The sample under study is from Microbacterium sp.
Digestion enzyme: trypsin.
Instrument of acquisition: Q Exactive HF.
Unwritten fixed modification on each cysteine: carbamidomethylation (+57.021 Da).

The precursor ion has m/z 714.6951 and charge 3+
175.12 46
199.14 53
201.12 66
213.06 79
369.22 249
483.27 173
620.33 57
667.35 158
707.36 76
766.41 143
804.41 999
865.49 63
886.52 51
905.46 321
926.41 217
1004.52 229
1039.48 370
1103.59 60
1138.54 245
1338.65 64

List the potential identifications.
{"AADDPGRADGIVVTPSHNPPR": 0.99}

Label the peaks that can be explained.
175.12 → y1
369.22 → y3
483.27 → y4
620.33 → y5
707.36 → y6
804.41 → y7
905.46 → y8
1004.52 → y9
1103.59 → y10
926.41 → b10
1039.48 → b11
1138.54 → b12
1338.65 → b14
199.14 → int VV
201.12 → int VT

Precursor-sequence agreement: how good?
Calculated m/z 714.6944 implies an error of +1.0 ppm.

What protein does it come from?
Phosphoglucomutase (Alpha-D-glucose-1,6-bisphosphate-dependent) (pgm, A0AAJ5VAA7, Microbacterium maritypicum), residues 133 to 153.

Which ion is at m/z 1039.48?
The peak at m/z 1039.48 comes from b11, that is, the first 11 residues (AADDPGRADGI), charge 1+.